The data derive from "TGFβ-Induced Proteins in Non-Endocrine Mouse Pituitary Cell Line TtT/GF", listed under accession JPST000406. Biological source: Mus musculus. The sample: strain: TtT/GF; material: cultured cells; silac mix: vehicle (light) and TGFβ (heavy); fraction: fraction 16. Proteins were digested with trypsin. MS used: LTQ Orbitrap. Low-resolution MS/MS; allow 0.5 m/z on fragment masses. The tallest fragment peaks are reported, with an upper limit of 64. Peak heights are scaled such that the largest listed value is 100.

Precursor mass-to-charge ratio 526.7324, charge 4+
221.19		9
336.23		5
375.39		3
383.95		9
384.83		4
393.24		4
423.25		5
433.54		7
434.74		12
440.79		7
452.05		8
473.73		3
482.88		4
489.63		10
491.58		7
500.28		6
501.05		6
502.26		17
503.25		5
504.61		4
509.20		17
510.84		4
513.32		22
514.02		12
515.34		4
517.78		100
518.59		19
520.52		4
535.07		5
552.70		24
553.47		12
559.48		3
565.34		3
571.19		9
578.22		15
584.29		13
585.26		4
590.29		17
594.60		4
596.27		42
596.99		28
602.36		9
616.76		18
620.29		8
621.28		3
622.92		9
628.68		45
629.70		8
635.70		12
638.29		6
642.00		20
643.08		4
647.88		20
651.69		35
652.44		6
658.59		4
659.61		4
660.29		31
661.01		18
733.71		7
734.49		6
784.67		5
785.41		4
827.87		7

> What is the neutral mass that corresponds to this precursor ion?
M = (m/z − 1.00728) × 4 = 2102.900 Da.

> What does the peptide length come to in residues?
Residue count: 19.

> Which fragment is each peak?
{"502.26": "y8++", "596.27": "y10++", "660.29": "y11++", "489.63": "y12+++", "827.87": "y14++", "628.68": "y17+++", "647.88": "y18+++", "221.19": "b2", "336.23": "b3", "638.29": "b7", "785.41": "b8", "620.29": "b7-H2O", "509.20": "a6", "552.70": "y9++ or y14+++", "621.28": "b7-H2O iso1"}

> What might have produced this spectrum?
{"YGDGGSTFQSTTGHC[Carbamidomethyl]VHMR[Label:13C(6)]": "99%"}

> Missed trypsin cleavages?
Zero.

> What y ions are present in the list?
y8, y10, y11, y12, y14, y17 and y18.

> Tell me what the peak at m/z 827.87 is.
The signal at m/z 827.87 corresponds to y14++, namely the last 14 residues (STFQSTTGHCVHMR), charge 2+.